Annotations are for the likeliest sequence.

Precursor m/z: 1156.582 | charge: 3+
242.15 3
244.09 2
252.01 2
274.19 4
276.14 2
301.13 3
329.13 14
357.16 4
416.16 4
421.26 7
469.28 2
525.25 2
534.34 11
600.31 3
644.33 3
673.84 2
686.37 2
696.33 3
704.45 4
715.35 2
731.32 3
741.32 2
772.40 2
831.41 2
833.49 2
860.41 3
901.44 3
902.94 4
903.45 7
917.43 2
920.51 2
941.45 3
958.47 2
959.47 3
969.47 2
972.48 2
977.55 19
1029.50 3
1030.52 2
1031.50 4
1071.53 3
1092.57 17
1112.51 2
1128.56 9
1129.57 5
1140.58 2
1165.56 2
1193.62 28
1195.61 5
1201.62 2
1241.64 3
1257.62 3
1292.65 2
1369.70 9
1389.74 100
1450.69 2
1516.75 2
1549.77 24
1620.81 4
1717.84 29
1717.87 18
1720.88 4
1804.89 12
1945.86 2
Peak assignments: 274.19 [y2 +VR], 421.26 [y3 +F], 534.34 [y4 +L], 704.45 [y6 +GI], 833.49 [y7 +E], 920.51 [y8 +S], 977.55 [y9 +G], 1092.57 [y10 +D], 1193.62 [y11 +T], 1389.74 [y13 +PV], 1549.77 [y14 +C(+57.02)], 1620.81 [y15 +A], 1717.87 [y16 +P], 1804.89 [y17 +S], 902.94 [y17^2], 600.31 [b6], 772.40 [b8 +TA], 901.44 [b9 +E], 1029.50 [b10 +Q], 1128.56 [b11 +V], 1241.64 [b12 +L], 1369.70 [b13 +Q], 1516.75 [b14 +F], 686.37 [y13-18^2], 242.15 [internal LQ], 276.14 [internal QF], 329.13 [internal PAC(+57.02)], 357.16 [internal C(+57.02)PV], 416.16 [internal SPAC(+57.02)], 469.28 [internal QVLQ], 525.25 [internal PAC(+57.02)PV]
Suggested sequence: GLPFNATAEQVLQFFSPAC(+57.02)PVTDGSEGILFVR - 99%
Elemental formula: C158H239N39O47S
Theoretical neutral mass: 3466.7231 Da
Bonds covered: 22 of 31
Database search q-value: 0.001
Protein's organism: Danio rerio
Measured neutral mass: 3466.724 Da

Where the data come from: The sample under study is from Danio rerio. Conditions of this sample: material: regenerating mandible tissue. For digestion, trypsin was used. The instrument was Q Exactive HF. Processing: isotope clusters collapsed and converted to charge 1; other peaks left as measured.